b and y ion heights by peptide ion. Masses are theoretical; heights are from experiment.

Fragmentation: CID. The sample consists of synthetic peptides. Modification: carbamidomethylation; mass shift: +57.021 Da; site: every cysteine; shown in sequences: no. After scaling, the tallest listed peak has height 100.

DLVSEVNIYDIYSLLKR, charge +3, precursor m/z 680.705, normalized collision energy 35
208.6526 1 y3(2+)
328.1867 1 b3
446.7844 1 y7(2+)
504.2979 1 y8(2+)
544.2613 3 b5
585.8295 5 y9(2+)
642.3715 2 y10(2+)
643.3297 3 b6
757.3727 1 b7
779.4774 1 y6
856.9645 100 y14(2+)
870.4567 1 b8
892.5615 2 y7
933.4984 1 b16(2+)
1007.5884 1 y8
1033.5200 1 b9
1148.5470 1 b10
1170.6517 1 y9
1261.6311 1 b11
1283.7358 1 y10
1397.7787 1 y11
1424.6943 1 b12
1496.8472 1 y12
1625.8898 1 y13
1737.8945 1 b15

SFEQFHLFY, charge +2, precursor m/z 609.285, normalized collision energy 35
182.0812 23 y1
235.1077 19 b2
290.1499 1 y4(2+)
329.1496 19 y2
364.1503 10 b3
442.2336 7 y3
445.2138 5 b7(2+)
492.2089 20 b4
492.2347 20 y7(2+)
518.7480 54 b8(2+)
579.2925 21 y4
639.2773 8 b5
726.3610 18 y5
776.3362 13 b6
854.4196 21 y6
889.4203 23 b7
983.4622 42 y7
1036.4886 100 b8
1130.5305 1 y8

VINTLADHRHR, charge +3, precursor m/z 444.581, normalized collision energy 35
175.1190 6 y1
213.1598 71 b2
234.6431 2 y3(2+)
303.1726 100 y4(2+)
312.1779 2 y2
327.2027 12 b3
360.6861 6 y5(2+)
396.2046 32 y6(2+)
428.2504 10 b4
432.7323 17 b8(2+)
452.7466 25 y7(2+)
468.2790 1 y3
510.7829 2 b9(2+)
541.3344 14 b5
579.3123 11 b10(2+)
605.3379 14 y4
612.3715 1 b6
616.8340 37 y10(2+)
720.3648 1 y5
727.3985 20 b7
791.4019 1 y6
864.4574 1 b8
904.4860 1 y7
1005.5337 1 y8
1020.5585 1 b9

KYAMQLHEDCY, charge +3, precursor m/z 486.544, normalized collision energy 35
182.0812 100 y1
182.1050 100 b3(2+)
292.1656 1 b2
311.6545 5 b5(2+)
342.1118 11 y2
362.1238 1 y5(2+)
363.2027 2 b3
368.1965 2 b6(2+)
418.6658 1 y6(2+)
436.7260 11 b7(2+)
457.1388 2 y3
494.2432 4 b4
501.2473 5 b8(2+)
548.2153 1 y8(2+)
558.7607 58 b9(2+)
583.7339 1 y9(2+)
586.1813 4 y4
622.3018 6 b5
665.2656 6 y10(2+)
723.2403 1 y5
735.3858 1 b6
836.3243 2 y6
872.4447 1 b7
964.3829 1 y7
1001.4873 1 b8
1095.4233 1 y8
1116.5143 1 b9

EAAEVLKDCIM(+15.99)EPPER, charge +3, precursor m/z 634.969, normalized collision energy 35
201.0870 5 b2
201.1108 5 y3(2+)
249.6372 5 y4(2+)
272.1241 1 b3
304.1616 1 y2
314.1585 1 y5(2+)
371.2107 1 b7(2+)
387.6762 9 y6(2+)
401.1667 5 b4
401.2143 5 y3
444.2182 4 y7(2+)
498.2671 35 y4
500.2351 5 b5
508.7395 1 b9(2+)
524.2335 1 y8(2+)
565.2816 2 b10(2+)
581.7470 4 y9(2+)
613.3192 8 b6
627.3097 12 y5
638.7993 1 b11(2+)
645.7945 37 y10(2+)
702.3365 100 y11(2+)
741.4141 1 b7
751.8469 54 b13(2+)
751.8707 54 y12(2+)
774.3451 23 y6
800.3733 1 b14(2+)
816.3920 11 y13(2+)
856.4411 3 b8
864.8946 3 b15(2+)
887.4291 2 y7
1016.4717 1 b9
1047.4598 1 y8
1129.5558 2 b10
1162.4867 1 y9
1276.5912 1 b11
1405.6338 1 b12

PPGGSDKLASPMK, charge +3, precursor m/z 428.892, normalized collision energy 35
147.1128 4 y1
188.1067 1 y3(2+)
195.1128 1 b2
231.6227 1 y4(2+)
252.1343 1 b3
267.1412 1 y5(2+)
278.1533 1 y2
309.1557 2 b4
320.1585 2 b7(2+)
323.6833 9 y6(2+)
375.2061 7 y3
376.7005 23 b8(2+)
387.7307 17 y7(2+)
412.2191 8 b9(2+)
445.2442 1 y8(2+)
455.7351 3 b10(2+)
462.2381 22 y4
488.7602 1 y9(2+)
504.2614 3 b11(2+)
511.2147 20 b6
517.2710 2 y10(2+)
533.2752 49 y5
545.7817 16 y11(2+)
569.7817 21 b12(2+)
594.3081 100 y12(2+)
639.3097 28 b7
646.3593 20 y6
752.3937 1 b8
774.4542 1 y7
823.4308 1 b9
889.4811 1 y8
910.4629 1 b10
976.5132 1 y9
1033.5347 1 y10